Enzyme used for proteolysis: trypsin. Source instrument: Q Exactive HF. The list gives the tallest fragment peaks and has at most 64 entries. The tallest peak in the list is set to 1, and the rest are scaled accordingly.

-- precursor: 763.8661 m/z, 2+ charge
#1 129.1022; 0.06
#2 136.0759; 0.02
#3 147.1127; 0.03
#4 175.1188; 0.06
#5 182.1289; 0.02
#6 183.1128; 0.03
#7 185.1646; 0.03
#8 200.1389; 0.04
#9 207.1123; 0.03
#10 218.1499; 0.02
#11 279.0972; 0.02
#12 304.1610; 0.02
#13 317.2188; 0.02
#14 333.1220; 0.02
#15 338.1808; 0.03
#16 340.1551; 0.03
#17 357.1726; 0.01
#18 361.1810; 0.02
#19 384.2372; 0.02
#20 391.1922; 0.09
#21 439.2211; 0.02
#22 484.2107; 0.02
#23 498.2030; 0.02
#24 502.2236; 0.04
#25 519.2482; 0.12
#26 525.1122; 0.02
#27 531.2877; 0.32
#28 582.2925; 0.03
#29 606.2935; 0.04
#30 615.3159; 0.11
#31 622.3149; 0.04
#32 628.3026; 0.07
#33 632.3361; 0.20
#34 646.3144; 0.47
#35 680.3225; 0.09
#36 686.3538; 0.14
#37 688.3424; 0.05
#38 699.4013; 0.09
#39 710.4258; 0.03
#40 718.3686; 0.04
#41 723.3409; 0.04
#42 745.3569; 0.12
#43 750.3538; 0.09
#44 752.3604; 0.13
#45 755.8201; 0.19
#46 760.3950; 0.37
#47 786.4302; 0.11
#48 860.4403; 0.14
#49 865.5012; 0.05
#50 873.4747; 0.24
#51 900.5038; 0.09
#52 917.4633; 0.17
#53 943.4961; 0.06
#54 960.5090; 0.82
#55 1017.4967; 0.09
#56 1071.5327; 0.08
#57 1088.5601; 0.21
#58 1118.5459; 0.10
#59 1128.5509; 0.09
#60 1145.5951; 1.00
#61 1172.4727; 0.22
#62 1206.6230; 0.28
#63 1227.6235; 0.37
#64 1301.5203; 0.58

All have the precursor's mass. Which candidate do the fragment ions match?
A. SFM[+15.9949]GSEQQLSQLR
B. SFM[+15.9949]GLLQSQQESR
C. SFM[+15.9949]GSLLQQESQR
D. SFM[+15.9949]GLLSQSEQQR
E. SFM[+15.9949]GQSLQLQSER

Candidate E.

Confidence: very high
Fragment ions: y1 at 175.1188 | a2 at 207.1123 | y2 at 304.1610 | int M[+15.9949]GQ at 333.1220 | y3 at 391.1922 | y4-NH3 at 502.2236 | y4 at 519.2482 | y5-NH3 at 615.3159 | y5 at 632.3361 | y6 at 760.3950 | y7 at 873.4747 | y8 at 960.5090 | y9-NH3 at 1071.5327 | y9 at 1088.5601 | y10-NH3 at 1128.5509 | y10 at 1145.5951